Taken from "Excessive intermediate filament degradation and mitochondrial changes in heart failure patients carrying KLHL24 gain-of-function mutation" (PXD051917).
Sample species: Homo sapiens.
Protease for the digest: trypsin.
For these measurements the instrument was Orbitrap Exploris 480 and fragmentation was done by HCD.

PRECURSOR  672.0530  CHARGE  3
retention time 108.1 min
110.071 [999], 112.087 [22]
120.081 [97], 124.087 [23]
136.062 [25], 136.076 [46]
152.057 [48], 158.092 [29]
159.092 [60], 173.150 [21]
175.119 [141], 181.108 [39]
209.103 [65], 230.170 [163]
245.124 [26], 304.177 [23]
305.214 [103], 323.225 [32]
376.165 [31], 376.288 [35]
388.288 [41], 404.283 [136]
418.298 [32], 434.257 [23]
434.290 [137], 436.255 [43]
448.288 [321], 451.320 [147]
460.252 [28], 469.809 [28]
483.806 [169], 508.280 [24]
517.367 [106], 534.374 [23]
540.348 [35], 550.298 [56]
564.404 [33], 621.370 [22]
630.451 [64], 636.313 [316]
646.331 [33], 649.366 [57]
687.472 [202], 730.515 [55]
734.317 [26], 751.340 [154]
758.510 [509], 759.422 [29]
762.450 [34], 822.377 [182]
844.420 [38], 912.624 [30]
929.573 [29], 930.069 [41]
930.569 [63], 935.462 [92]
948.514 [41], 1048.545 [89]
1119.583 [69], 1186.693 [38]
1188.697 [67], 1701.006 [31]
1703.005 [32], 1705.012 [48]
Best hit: (+304.21)-VLLGAHALLAN(+0.98)GSVMSR
Posterior probability: 0.99
Molecular formula: C82[13C]7H153N23[15N]2O25S; Calculated monoisotopic mass: 2013.1366 Da; Precursor error: +0.3 ppm; Explained intensity: 69%; Bond coverage: 12 of 16; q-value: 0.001; Stretches of unproven order: G12-S16
Fragment annotation: 110.071 (immonium H), 758.510 (b5), 448.288 (b6^2), 636.313 (y6), 687.472 (b4), 822.377 (y8), 483.806 (b7^2), 751.340 (y7), 175.119 (y1), 404.283 (b1), 517.367 (b2), 305.214 (whole tag), 935.462 (y9), 1048.545 (y10), 1119.583 (y11), 209.103 (int AH), 630.451 (b3), 730.515 (a5), 181.108 (int AH-28), 376.288 (a1), 540.348 (b8^2), 376.165 (y3-17), 158.092 (y1-17), 245.124 (y2-17), 734.317 (y7-17), 112.087 (immonium R-17)